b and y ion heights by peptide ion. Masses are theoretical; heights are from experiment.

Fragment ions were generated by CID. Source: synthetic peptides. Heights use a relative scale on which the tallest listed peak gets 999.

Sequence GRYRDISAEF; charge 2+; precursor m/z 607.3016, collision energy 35
214.130	33	b2+
295.129	50	y2+
324.664	766	b5++
366.166	33	y3+
377.193	50	b3+
381.206	50	b6++
419.209	17	y7++
424.722	83	b7++
453.198	33	y4+
460.241	200	b8++
500.740	67	y8++
524.762	999	b9++
566.282	183	y5+
578.791	83	y9++
648.321	266	b5+
837.410	17	y7+
919.474	67	b8+
1000.473	117	y8+
1048.517	33	b9+

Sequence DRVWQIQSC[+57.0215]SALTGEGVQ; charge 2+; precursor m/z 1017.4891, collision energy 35
303.166	20	y3+
371.204	30	b3+
432.209	20	y4+
489.230	140	y5+
557.283	120	b4+
590.278	260	y6+
630.793	10	b10++
666.312	10	b11++
685.342	230	b5+
703.362	170	y7+
722.854	10	b12++
773.378	70	b13++
774.399	80	y8+
798.426	420	b6+
861.431	130	y9+
866.410	150	b15++
894.920	330	b16++
926.484	599	b7+
944.455	999	b17++
959.976	100	y17++
1108.494	250	y11+
1173.547	200	b9+
1236.552	230	y12+
1260.579	100	b10+
1331.616	290	b11+
1349.637	120	y13+
1444.700	509	b12+
1477.695	80	y14+
1545.748	330	b13+
1602.769	50	b14+
1663.774	50	y15+
1731.812	160	b15+
1762.843	10	y16+
1788.833	20	b16+
1887.902	20	b17+

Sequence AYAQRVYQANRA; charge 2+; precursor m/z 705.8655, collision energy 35
235.108	20	b2+
360.199	10	y3+
426.722	10	b7++
431.236	70	y4+
489.267	20	y8++
490.751	20	b8++
553.297	20	y9++
559.295	50	y5+
583.291	130	b10++
588.815	30	y10++
590.305	50	b5+
661.342	240	b11++
670.347	999	y11++
689.373	100	b6+
722.358	100	y6+
821.426	100	y7+
852.436	70	b7+
980.495	70	b8+
1051.532	40	b9+
1165.575	30	b10+

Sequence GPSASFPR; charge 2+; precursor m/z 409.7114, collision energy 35
155.081	222	b2+
175.119	22	y1+
242.114	155	b3+
272.172	244	y2+
313.151	222	b4+
332.674	89	y6++
381.201	133	y7++
419.240	400	y3+
506.272	999	y4+
547.251	67	b6+
577.309	355	y5+
664.341	599	y6+

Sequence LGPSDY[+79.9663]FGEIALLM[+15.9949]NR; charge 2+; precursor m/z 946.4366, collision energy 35
289.162	10	y2+
436.197	40	y3+
470.225	20	b5+
549.281	90	y4+
662.365	100	y5+
713.254	20	b6+
733.403	190	y6+
769.341	10	y12++
812.857	20	y13++
846.487	999	y7+
860.323	50	b7+
861.384	300	y14++
889.895	40	y15++
917.344	40	b8+
975.529	30	y8+
1032.551	100	y9+
1046.387	40	b9+
1159.471	80	b10+
1179.619	90	y10+
1230.508	60	b11+
1343.592	70	b12+
1422.649	40	y11+
1456.676	40	b13+
1537.676	20	y12+

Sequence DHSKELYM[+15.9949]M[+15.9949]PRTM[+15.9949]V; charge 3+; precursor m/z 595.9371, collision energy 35
253.093	268	b2+
366.169	49	y3+
383.683	49	y6++
437.209	24	b7++
457.201	122	y7++
510.726	73	b8++
522.270	49	y4+
538.732	317	y8++
584.244	877	b9++
619.323	463	y5+
710.347	73	b6+
723.843	146	y11++
761.345	146	b12++
766.359	146	y6+
767.359	999	y12++
834.863	219	b13++
835.889	49	y13++
873.410	73	b7+
913.394	97	y7+

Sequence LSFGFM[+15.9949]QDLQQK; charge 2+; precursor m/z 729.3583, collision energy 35
275.171	40	y2+
403.230	70	y3+
405.213	10	b4+
453.721	20	y7++
516.314	110	y4+
527.255	50	y8++
552.282	30	b5+
555.766	50	y9++
629.300	999	y10++
631.341	120	y5+
672.816	130	y11++
699.317	30	b6+
759.400	120	y6+
827.376	30	b7+
906.435	230	y7+
942.403	60	b8+
1053.503	90	y8+
1055.487	50	b9+
1110.525	230	y9+
1183.545	60	b10+
1257.593	30	y10+
1311.604	50	b11+